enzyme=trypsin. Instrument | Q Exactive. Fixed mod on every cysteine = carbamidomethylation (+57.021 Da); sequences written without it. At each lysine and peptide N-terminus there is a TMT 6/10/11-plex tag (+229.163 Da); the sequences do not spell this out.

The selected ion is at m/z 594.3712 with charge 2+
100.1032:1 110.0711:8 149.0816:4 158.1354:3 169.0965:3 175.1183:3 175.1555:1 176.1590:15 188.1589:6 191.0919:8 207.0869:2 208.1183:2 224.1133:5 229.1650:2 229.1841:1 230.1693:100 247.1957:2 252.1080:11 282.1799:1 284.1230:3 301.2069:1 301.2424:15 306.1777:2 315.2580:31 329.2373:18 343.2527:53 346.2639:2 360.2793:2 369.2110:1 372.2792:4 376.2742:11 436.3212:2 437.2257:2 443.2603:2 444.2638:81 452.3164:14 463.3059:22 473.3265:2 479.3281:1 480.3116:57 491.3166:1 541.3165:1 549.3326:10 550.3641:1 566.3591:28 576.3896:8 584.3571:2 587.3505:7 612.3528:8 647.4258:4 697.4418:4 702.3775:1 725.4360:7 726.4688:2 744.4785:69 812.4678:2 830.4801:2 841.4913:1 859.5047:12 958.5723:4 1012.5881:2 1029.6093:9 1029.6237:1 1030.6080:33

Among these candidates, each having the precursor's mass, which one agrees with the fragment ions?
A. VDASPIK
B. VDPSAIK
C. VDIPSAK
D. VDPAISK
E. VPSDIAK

D. Matching b and y ions: 6 for A, 8 for B, 6 for C, 12 for D and 4 for E.

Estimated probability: 0.99
Peak identities: y1 (376.27), y2 (463.31), y3 (576.39), y4 (647.43), y5 (744.48), y6 (859.50), b1 (329.24), b2 (444.26), b3 (541.32), b4 (612.35), b5 (725.44), b6 (812.47), y5-H2O (726.47), y6-H2O (841.49), a1 (301.24), a4 (584.36), a5 (697.44), int(PAI) (282.18), int(DPA) (284.12), int(PAIS) (369.21), intact tag (230.17)